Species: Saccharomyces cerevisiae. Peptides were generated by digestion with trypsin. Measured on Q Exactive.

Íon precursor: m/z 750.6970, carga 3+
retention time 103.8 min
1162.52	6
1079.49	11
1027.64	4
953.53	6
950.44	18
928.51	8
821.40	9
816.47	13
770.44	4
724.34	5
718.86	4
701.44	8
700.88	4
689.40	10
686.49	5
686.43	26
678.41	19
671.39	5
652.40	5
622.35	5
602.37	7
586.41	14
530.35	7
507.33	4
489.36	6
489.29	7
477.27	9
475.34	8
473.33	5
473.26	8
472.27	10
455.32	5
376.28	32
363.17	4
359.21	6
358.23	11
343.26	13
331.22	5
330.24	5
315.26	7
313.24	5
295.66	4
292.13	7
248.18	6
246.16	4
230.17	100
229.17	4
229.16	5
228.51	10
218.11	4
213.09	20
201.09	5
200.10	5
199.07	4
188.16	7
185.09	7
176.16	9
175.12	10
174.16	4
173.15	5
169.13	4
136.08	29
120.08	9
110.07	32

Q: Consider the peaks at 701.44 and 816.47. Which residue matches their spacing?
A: Here the gap is 115.03, a match for aspartate (D) with its residue mass of 115.03.

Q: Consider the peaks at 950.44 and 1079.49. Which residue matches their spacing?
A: The separation is 129.05, consistent with glutamate (E) at residue mass 129.04.

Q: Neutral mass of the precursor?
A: Multiplying (m/z − 1.00728) by 3 gives a neutral mass of 2249.069 Da.

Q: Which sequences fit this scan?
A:
  (tmt)-GANYDAEEM(ox)AHDDK(tmt)PL - very high, 99%

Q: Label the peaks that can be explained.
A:
mz,ion
110.07,imm. H
136.08,imm. Y
229.16,y2
230.17,cleaved tag
330.24,a2
358.23,b2
472.27,b3
477.27,y6^2
586.41,y3
701.44,y4
816.47,y5
821.40,b6
950.44,b7
953.53,y6
1079.49,b8
1162.52,b9-CH4SO

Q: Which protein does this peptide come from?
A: High-affinity hexose transporter HXT6 (HXT6, P39003), residues 547 to 562.